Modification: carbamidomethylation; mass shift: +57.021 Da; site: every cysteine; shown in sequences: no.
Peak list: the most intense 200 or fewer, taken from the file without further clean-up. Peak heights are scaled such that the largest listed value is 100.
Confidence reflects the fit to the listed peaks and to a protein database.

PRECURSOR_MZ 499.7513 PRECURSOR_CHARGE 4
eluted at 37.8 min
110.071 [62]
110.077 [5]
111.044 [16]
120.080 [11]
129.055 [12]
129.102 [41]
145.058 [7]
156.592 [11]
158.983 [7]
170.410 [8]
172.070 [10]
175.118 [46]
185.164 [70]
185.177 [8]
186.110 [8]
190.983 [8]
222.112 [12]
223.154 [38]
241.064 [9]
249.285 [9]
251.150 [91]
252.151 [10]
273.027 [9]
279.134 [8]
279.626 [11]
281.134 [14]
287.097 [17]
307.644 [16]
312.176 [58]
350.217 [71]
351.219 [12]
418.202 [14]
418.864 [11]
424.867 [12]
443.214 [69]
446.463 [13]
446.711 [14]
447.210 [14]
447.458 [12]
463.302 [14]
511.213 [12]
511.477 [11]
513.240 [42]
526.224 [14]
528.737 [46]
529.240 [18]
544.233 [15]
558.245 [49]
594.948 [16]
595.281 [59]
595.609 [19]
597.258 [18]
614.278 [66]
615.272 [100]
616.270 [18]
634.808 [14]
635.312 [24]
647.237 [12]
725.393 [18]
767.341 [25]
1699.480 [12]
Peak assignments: 175.118: y1 +R, 312.176: y2 +H, 156.592: y2++, 443.214: y3 +M, 222.112: y3++, 279.134: y4++ +N, 614.278: y5 +G, 307.644: y5++, 594.948: y15+++, 446.463: y15++++, 350.217: b3 +VIH, 463.302: b4 +L, 725.393: b6 +FD, 634.808: b11++, 597.258: y5-NH3, 185.164: a2, 172.070: internal GN, 223.154: internal IH-CO, 251.150: internal IH, 287.097: internal GND, 513.240: internal HLFD, 110.071: H immonium, 120.080: F immonium, 252.151: internal IH isotope, 351.219: b3 isotope, 446.711: y15++++ isotope, 595.281: y15+++ isotope, 595.609: y15+++ 2nd isotope, 635.312: b11++ isotope
Candidates, best first:
1) VIHLFDEKGNDLGNMHR via the M+1 peak (highly likely)
PTMs: none | Monoisotopic mass: 1993.9792 Da | Protein match: Translation initiation factor IF-3, mitochondrial (MTIF3, Q9H2K0) | Location: 86-102 | Taxon: Homo sapiens | Neutral mass: 1994.976 Da (M+1 peak) | Residues the ladder does not order: V1-I2, F5-D6, E7-D11

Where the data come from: Taxon: Homo sapiens. Digested with trypsin. Note that fragmentation was by HCD.